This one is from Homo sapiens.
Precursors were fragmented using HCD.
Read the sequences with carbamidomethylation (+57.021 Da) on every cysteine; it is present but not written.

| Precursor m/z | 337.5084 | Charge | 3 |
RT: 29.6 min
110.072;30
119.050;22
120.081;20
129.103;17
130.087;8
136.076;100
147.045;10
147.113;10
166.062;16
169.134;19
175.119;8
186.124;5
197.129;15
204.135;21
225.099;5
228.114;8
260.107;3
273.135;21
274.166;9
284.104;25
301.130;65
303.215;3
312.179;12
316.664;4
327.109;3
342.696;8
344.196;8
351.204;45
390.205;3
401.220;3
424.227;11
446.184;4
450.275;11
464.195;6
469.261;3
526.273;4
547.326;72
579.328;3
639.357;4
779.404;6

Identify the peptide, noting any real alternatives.
YYHPVFGK (secure, 99%)

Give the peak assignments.
136.08: Imm-Y
547.33: y5
301.13: internal-YH
351.20: y3
110.07: Imm-H
204.14: y2
273.14: internal-YH-28
120.08: Imm-F
169.13: internal-PV-28
129.10: y1-18
197.13: internal-PV
450.28: y4
424.23: y7^2
147.11: y1
274.17: y5^2
344.20: internal-PVF
342.70: y6^2
130.09: y1-17
464.20: b3
186.12: y2-18
446.18: b3-18
401.22: internal-PVFG

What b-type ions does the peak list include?
b3.

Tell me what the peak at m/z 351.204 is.
The ion at m/z 351.204 is y3, corresponding to the last 3 residues (FGK), charge 1+.

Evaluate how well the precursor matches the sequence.
The theoretical m/z is 337.5080, which gives an error of +1.2 ppm.